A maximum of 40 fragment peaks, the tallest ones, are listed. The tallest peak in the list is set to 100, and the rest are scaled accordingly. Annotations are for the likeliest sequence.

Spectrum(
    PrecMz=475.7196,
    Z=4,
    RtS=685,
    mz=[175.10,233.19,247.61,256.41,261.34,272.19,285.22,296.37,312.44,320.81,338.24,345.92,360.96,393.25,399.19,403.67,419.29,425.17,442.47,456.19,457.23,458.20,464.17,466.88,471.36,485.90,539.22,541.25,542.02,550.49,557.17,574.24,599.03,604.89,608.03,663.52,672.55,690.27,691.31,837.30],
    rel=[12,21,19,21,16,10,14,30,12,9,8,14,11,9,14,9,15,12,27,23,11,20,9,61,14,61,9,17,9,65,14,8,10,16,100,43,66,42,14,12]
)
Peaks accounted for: 608.03 is y9 2+; 672.55 is y10 2+; 550.49 is y8 2+; 485.90 is y7 2+; 296.37 is y4 2+; 456.19 is b4; 541.25 is y8-H2O 2+; 399.19 is b3; 285.22 is b2; 557.17 is b5; 471.36 is parent-H2O 4+; 175.10 is y1; 272.19 is y2; 539.22 is b5-H2O or y13 3+
First choice: RQNGTEDESYEYRPR (99%)
Modified residues: none
Elemental formula: C78H118N26O30
Calculated monoisotopic mass: 1898.8507 Da
Precursor error: -0.7 ppm
Backbone bonds with an ion: 10 of 14
From protein: Protein furry homolog-like (FRYL, O94915)
Organism: Homo sapiens

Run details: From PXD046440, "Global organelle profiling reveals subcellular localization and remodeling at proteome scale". Organisms in this study: Homo sapiens and Human coronavirus OC43. The sample: strain: HEK293; material: cells. Digestion: trypsin. Acquisition details: instrument Orbitrap Fusion Lumos, fragmentation HCD. Fragments were measured at unit resolution, so match them within 0.5 m/z.